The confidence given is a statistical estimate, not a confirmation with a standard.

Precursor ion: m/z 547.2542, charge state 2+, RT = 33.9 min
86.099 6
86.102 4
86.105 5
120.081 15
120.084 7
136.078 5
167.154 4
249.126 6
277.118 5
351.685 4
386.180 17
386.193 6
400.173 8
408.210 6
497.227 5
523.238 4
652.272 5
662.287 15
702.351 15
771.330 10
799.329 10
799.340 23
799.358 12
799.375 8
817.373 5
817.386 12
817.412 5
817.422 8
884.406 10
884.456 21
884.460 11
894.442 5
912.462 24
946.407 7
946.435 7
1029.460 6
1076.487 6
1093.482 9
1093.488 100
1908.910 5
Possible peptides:
1. FEDNRHLY (0.99)
Formula: C49H68N14O15 | Monoisotopic mass: 1092.4989 Da | Bond coverage: 5 of 7 | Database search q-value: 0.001 | Taxon: Homo sapiens | Neutral mass: 1092.494 Da
Fragment matches:
86.099 6 imm(L/I)
86.102 4 ?
86.105 5 ?
120.081 15 imm(F)
120.084 7 ?
136.078 5 imm(Y)
167.154 4 ?
249.126 6 a2
277.118 5 b2
351.685 4 y5^2
386.180 17 ?
386.193 6 ?
400.173 8 b6^2
408.210 6 internal-NRH
497.227 5 ?
523.238 4 ?
652.272 5 ?
662.287 15 b5
702.351 15 y5
771.330 10 ?
799.329 10 ?
799.340 23 b6
799.358 12 ?
799.375 8 y6-18
817.373 5 ?
817.386 12 y6
817.412 5 ?
817.422 8 ?
884.406 10 ?
884.456 21 ?
884.460 11 ?
894.442 5 ?
912.462 24 ?
946.407 7 ?
946.435 7 y7
1029.460 6 ?
1076.487 6 ?
1093.482 9 ?
1093.488 100 ?
1908.910 5 ?

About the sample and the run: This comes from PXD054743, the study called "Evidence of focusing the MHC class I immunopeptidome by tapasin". Taxonomy: Homo sapiens. Sample conditions: strain: LCL 721.220; material: B-lymphoblast cell line; genotype: HLA-B*44:02 with tapasin; extract: MHC class I immunoaffinity purified peptides, acid eluted; fraction: 3. Digestion protocol: none (no protease). Note that the instrument was TripleTOF 5600.